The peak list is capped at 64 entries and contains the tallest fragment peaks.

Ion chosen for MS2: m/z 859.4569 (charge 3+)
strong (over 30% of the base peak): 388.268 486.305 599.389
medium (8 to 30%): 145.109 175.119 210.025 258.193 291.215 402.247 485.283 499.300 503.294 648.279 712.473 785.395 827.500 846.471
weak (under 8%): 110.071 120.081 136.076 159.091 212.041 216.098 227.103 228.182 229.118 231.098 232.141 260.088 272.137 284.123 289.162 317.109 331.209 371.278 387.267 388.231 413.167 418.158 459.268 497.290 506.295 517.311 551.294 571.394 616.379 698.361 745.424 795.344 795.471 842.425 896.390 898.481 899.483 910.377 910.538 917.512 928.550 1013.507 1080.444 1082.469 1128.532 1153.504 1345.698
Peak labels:
388.268	y2
486.305	b3
599.389	b4
291.215	y1
499.300	y3-H2O
827.500	b6
712.473	b5
145.109	whole tag
258.193	b1
846.471	y6
216.098	NT internal
371.278	b2
910.538	b7-H2O
616.379	y4
317.109	GSGD internal
928.550	b7
231.098	TE internal
571.394	a4
517.311	y3
229.118	ID internal
227.103	EP internal
260.088	SGD internal
1345.698	b12
917.512	y7
745.424	y5
Sequence: [+144.1021]-IIDIIDTTGSGDVNTATEVEPK[+144.1021] - very strong
Modified residues: an iTRAQ 4-plex tag on the N-terminus and an iTRAQ 4-plex tag on K22; Elemental formula: C105[13C]6H186N26[15N]2O41; Matched intensity: 63%; Bonds covered: 15 of 21; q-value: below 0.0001; Measured neutral mass: 2575.349 Da

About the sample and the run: organism=Mus musculus. Experimental condition: material: sperm; itraq mix: Cmtm4 knockout and wild type. The peptides result from digestion with trypsin. Data were collected on Q Exactive.